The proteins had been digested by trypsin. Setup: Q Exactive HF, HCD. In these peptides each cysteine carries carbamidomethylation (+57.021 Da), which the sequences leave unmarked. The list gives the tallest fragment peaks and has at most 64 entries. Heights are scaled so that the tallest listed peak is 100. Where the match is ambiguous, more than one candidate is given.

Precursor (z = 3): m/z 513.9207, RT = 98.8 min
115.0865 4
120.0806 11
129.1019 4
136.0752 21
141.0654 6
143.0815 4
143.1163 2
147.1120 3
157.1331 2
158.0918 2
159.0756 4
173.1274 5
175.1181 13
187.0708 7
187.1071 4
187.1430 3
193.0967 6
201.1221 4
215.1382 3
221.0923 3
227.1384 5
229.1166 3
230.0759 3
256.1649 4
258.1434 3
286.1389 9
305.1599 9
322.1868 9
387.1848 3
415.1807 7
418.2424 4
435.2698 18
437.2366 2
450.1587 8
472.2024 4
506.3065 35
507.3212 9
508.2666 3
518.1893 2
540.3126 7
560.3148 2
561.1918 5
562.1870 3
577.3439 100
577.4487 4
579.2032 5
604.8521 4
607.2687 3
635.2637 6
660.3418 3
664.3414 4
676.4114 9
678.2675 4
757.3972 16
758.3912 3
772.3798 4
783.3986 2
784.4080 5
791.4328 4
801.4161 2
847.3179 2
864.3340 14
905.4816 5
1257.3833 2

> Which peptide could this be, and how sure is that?
ADVEGYNDVAALFR
Assignment confidence: confident

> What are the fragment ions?
m/z 175.1181: y1+
m/z 322.1868: y2+
m/z 435.2698: y3+
m/z 506.3065: y4+
m/z 577.3439: y5+
m/z 676.4114: y6+
m/z 791.4328: y7+
m/z 905.4816: y8+
m/z 187.0708: b2+
m/z 286.1389: b3+
m/z 415.1807: b4+
m/z 472.2024: b5+
m/z 635.2637: b6+
m/z 864.3340: b8+
m/z 158.0918: y1-NH3+
m/z 305.1599: y2-NH3+
m/z 418.2424: y3-NH3+
m/z 560.3148: y5-NH3+
m/z 159.0756: a2+
m/z 258.1434: a3+
m/z 387.1848: a4+
m/z 607.2687: a6+
m/z 115.0865: int. AA-CO
m/z 143.0815: int. AA
m/z 193.0967: int. GY-CO
m/z 201.1221: int. VE-CO
m/z 221.0923: int. GY
m/z 229.1166: int. VE
m/z 230.0759: int. ND
m/z 256.1649: int. AAL
m/z 450.1587: int. GYND
m/z 120.0806: imm. F
m/z 136.0752: imm. Y

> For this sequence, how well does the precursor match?
Using the theoretical m/z of 513.9195, one obtains an error of +2.4 ppm.